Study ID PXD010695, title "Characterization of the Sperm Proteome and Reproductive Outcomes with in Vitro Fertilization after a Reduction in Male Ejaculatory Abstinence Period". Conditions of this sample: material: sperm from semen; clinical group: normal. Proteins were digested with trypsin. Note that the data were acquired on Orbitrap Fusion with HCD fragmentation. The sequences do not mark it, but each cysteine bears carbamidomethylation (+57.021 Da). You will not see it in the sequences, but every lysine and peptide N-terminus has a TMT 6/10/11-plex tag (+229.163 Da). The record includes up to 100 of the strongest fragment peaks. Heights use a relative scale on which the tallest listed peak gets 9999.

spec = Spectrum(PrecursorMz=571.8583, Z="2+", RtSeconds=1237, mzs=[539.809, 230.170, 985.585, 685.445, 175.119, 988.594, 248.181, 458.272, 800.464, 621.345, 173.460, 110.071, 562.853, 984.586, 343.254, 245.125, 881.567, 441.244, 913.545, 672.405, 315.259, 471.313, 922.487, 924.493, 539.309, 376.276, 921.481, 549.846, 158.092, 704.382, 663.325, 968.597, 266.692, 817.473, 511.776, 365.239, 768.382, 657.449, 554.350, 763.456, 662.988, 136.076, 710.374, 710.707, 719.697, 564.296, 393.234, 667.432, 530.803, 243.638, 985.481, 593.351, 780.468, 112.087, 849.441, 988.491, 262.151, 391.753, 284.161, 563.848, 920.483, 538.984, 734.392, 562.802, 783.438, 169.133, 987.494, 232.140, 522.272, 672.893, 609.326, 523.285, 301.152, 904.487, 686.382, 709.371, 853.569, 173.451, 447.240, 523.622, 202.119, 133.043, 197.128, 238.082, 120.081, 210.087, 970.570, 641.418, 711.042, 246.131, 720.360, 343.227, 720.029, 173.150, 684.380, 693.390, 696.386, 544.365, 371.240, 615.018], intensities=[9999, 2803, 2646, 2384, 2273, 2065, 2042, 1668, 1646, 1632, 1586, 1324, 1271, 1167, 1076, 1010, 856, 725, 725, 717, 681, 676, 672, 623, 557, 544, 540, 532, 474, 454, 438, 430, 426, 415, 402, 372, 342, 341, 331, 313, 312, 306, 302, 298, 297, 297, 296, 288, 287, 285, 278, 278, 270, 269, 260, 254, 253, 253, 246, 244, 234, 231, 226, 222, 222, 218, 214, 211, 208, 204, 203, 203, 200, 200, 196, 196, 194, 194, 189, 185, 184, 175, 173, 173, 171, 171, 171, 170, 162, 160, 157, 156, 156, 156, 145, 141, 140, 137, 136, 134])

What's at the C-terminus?
R, arginine.

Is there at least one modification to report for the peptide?
No modifications to list.

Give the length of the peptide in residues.
A total of 8 residues.

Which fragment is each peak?
- 175.12: y1 +R
- 262.15: y2 +S
- 458.27: y4 +PV
- 672.41: y6 +TL
- 800.46: y7 +Q
- 343.25: b1 +L
- 471.31: b2 +Q
- 685.45: b4 +TL
- 881.57: b6 +PV
- 968.60: b7 +S
- 158.09: y1-NH3
- 245.13: y2-NH3
- 441.24: y4-NH3
- 783.44: y7-NH3
- 554.35: b3-H2O
- 667.43: b4-H2O
- 315.26: a1
- 544.37: a3
- 657.45: a4
- 853.57: a6
- 562.85: p-H2O++
- 284.16: int. PVS
- 112.09: imm. R-NH3
- 230.17: intact tag

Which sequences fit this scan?
LQTLPVSR - 0.95